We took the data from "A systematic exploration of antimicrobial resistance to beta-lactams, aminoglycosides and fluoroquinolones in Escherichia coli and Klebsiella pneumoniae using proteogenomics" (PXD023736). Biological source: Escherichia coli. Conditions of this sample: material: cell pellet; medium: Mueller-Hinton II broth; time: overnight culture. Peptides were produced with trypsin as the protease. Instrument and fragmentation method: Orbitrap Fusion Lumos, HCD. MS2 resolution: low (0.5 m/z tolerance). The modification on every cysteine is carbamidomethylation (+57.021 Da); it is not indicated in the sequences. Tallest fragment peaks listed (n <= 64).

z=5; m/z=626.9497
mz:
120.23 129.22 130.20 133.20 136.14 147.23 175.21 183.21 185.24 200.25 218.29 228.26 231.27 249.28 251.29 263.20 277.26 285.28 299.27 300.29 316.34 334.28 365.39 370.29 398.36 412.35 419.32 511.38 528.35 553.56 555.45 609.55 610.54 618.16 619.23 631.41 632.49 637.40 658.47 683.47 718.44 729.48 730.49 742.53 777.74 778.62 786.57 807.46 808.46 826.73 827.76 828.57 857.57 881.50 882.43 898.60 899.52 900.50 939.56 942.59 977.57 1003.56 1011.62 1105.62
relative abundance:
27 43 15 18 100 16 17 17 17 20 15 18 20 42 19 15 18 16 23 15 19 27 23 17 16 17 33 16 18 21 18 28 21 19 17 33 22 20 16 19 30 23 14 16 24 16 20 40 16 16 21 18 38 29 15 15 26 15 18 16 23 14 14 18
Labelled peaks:
136.14	Imm-Y
129.22	y1-H2O
631.41	b12 2+
683.47	b7
1105.62	y9
555.45	b5
412.35	y3
942.59	y8
147.23	y1
263.20	y4 2+
Peptide: KLLAEAGYTADKPLTINLLYNTSDLHKK [90%]
Mods: none | Calculated mass: 3129.7074 Da | Precursor error: +1.5 ppm | Cleavages seen: 8 of 27 | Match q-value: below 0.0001 | Protein match: Periplasmic oligopeptide-binding protein OppA (oppA, P23843) | Residues: 372-399 | Species: Escherichia coli | Precursor neutral mass: 3129.712 Da | Residues whose order the peaks leave open: K1-E5, A6-G7, Y8-K12, P13-L19, N21-D24, H26-K27